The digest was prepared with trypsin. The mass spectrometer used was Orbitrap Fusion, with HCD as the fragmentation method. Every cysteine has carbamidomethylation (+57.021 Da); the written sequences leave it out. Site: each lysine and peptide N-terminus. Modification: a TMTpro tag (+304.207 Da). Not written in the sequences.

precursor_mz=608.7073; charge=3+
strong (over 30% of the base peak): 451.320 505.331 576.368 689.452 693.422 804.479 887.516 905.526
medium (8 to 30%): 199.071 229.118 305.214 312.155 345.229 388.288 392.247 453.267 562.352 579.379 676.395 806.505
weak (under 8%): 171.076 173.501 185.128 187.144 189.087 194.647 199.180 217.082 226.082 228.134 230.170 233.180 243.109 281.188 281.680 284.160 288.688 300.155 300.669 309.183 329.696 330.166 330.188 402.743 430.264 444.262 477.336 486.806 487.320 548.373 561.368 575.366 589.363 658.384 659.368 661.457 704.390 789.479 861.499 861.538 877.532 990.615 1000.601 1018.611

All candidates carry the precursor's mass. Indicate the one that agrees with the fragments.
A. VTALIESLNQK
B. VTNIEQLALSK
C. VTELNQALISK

Option A, VTALIESLNQK. The counts of b and y ions that match are 8 for A, 3 for B and 3 for C.

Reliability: 0.99
Fragment assignments: 185.128 is internal-AL; 189.087 is internal-ES-CO; 199.071 is internal-ES-H2O; 217.082 is internal-ES; 228.134 is internal-LN; 243.109 is internal-NQ; 281.680 is y2-NH3(2+); 305.214 is intact tag; 312.155 is internal-IES-H2O; 330.166 is internal-IES; 451.320 is y1; 477.336 is a2; 487.320 is b2-H2O; 505.331 is b2; 548.373 is a3; 561.368 is y2-H2O; 562.352 is y2-NH3; 576.368 is b3; 579.379 is y2; 661.457 is a4; 676.395 is y3-NH3; 689.452 is b4; 693.422 is y3; 789.479 is y4-NH3; 806.505 is y4; 990.615 is a7; 1000.601 is b7-H2O; 1018.611 is b7